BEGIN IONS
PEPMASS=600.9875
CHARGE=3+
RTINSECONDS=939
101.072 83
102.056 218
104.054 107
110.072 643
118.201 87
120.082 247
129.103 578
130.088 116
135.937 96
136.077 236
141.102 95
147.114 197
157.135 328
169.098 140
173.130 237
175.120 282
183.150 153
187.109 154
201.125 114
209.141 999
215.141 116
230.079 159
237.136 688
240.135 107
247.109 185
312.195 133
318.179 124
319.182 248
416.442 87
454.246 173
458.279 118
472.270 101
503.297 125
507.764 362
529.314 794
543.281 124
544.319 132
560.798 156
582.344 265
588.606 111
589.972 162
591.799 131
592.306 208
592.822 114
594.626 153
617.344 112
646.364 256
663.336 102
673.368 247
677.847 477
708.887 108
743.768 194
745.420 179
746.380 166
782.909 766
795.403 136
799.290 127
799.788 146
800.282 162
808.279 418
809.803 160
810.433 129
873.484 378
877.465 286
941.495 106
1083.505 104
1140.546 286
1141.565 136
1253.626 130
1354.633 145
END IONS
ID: HVPITLGSDAHEAAAVGR
Confidence: confident, 99%
Modifications: none
Error: +7.1 ppm
Matched intensity: 33%
Organism: Acididesulfobacillus acetoxydans
Annotated peaks: [(102.056, "E immonium"), (110.072, "H immonium"), (175.120, "y1"), (209.141, "a2"), (237.136, "b2"), (312.195, "internal-PIT"), (544.319, "y6"), (673.368, "y7"), (677.847, "y14++"), (782.909, "y16++"), (810.433, "y8"), (1083.505, "y11"), (1140.546, "y12"), (1253.626, "y13")]

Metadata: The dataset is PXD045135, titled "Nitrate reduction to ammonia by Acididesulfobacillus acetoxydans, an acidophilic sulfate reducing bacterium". Sample origin: Acididesulfobacillus acetoxydans. Sample conditions: strain: DSM 29876; material: cells; medium: anoxic basal medium with glycerol and yeast extract; time: mid-exponential phase; treatment: nitrate as electron acceptor (20 mM nitrate). Peptides were produced with trypsin as the protease. The spectra come from Orbitrap Exploris 480, and fragmentation was by HCD.